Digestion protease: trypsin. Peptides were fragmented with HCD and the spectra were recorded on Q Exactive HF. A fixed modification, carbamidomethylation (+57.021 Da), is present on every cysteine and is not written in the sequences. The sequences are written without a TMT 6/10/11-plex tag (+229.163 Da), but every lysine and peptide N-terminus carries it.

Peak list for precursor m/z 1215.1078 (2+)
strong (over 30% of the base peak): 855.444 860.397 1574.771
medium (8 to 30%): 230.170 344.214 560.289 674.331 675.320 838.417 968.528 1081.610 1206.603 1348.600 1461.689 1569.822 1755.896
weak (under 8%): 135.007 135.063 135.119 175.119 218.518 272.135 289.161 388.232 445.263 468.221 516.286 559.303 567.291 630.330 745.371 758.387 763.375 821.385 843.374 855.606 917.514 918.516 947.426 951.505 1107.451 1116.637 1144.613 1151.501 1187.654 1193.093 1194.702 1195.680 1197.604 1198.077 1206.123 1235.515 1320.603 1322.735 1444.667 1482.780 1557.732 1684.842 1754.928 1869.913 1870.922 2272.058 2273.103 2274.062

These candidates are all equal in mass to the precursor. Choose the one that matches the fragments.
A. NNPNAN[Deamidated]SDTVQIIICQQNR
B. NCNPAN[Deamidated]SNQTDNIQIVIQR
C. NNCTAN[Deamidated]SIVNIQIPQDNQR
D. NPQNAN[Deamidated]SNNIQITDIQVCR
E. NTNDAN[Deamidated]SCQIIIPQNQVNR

Answer: E, NTNDAN[Deamidated]SCQIIIPQNQVNR. Matched ions (b and y): 4 for A, 2 for B, 2 for C, 3 for D and 28 for E.

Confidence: secure, 99%
Matched peaks: 855.444 -> y7; 860.397 -> b6; 1574.771 -> b12; 1206.603 -> p-17^2; 968.528 -> y8; 674.331 -> b4; 1461.689 -> b11; 1569.822 -> y13; 1348.600 -> b10; 1081.610 -> y9; 1755.896 -> y15; 838.417 -> y7-17; 344.214 -> b1; 230.170 -> tag ion; 1235.515 -> b9; 745.371 -> b5; 175.119 -> y1; 445.263 -> b2; 1206.123 -> p-18^2; 1870.922 -> y16; 1684.842 -> y14; 947.426 -> b7; 1194.702 -> y10; 1557.732 -> b12-17; 630.330 -> y5; 516.286 -> y4; 1482.780 -> y12; 289.161 -> y2; 388.232 -> y3; 1107.451 -> b8; 1322.735 -> y11; 559.303 -> b3; 951.505 -> y8-17; 1320.603 -> a10; 567.291 -> int PQNQV; 272.135 -> y2-17; 1444.667 -> b11-17; 758.387 -> y6; 468.221 -> int PQNQ; 843.374 -> b6-17